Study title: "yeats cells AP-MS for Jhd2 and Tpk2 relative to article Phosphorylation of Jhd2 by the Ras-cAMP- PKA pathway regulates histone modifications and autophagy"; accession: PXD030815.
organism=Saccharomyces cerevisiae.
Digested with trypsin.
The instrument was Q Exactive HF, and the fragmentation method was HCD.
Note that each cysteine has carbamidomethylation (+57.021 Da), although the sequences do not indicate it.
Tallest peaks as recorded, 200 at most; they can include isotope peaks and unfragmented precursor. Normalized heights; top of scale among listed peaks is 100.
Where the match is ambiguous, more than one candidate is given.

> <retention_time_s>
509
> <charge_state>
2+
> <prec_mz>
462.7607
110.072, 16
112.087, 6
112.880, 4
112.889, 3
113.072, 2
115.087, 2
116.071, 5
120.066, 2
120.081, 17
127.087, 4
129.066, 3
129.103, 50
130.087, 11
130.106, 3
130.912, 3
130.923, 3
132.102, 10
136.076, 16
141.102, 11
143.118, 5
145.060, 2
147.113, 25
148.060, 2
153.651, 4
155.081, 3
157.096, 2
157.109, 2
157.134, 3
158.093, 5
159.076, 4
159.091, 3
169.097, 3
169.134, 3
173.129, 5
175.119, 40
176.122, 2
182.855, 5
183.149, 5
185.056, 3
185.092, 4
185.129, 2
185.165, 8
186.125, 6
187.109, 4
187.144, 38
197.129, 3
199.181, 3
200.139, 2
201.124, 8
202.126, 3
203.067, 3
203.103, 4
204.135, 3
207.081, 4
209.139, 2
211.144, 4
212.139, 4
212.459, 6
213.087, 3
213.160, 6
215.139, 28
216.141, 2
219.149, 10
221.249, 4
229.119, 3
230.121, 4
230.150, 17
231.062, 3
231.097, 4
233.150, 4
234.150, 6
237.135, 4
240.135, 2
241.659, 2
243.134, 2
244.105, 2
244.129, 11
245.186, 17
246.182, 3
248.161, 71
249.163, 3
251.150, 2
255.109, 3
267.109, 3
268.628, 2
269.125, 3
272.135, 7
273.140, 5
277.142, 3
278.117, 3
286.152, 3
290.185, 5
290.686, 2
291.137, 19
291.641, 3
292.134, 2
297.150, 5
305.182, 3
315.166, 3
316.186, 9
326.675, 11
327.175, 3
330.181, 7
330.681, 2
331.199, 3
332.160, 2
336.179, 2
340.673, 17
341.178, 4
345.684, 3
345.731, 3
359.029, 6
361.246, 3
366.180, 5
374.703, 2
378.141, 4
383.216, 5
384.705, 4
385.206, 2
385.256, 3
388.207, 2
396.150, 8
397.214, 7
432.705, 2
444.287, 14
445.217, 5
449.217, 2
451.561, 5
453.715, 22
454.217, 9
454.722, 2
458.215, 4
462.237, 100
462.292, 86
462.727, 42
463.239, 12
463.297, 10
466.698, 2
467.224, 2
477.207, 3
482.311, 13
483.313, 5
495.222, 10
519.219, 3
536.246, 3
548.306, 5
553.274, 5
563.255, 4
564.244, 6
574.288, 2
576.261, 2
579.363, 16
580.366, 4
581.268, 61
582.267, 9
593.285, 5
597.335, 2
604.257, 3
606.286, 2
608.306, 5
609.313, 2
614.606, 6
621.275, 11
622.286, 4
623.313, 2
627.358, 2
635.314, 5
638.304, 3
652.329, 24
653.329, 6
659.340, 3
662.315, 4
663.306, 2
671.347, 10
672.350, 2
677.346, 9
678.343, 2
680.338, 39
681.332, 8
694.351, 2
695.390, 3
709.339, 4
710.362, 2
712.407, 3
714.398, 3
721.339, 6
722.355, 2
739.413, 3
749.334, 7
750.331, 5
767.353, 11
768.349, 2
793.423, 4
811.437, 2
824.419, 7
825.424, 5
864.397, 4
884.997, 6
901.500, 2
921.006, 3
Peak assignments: 110.072 = imm. H; 132.102 = y1; 169.097 = b2-NH3; 186.125 = b2; 245.186 = y2; 291.137 = b5^2+; 291.641 = b5^2+ 13C; 315.166 = b3; 332.160 = b6-NH3^2+; 340.673 = b6^2+; 341.178 = b6^2+ 13C; 366.180 = internal EHV; 378.141 = internal EEH-H2O; 388.207 = b7-H2O^2+; 396.150 = internal EEH; 397.214 = b7^2+; 495.222 = internal EEHV; 553.274 = a5; 563.255 = b5-H2O; 564.244 = b5-NH3; 581.268 = b5; 582.267 = b5 13C; 663.306 = b6-NH3; 680.338 = b6; 793.423 = b7
Shortlist:
#1 GKEEHVLI (confidence 80%)
Measured neutral mass: 923.507 Da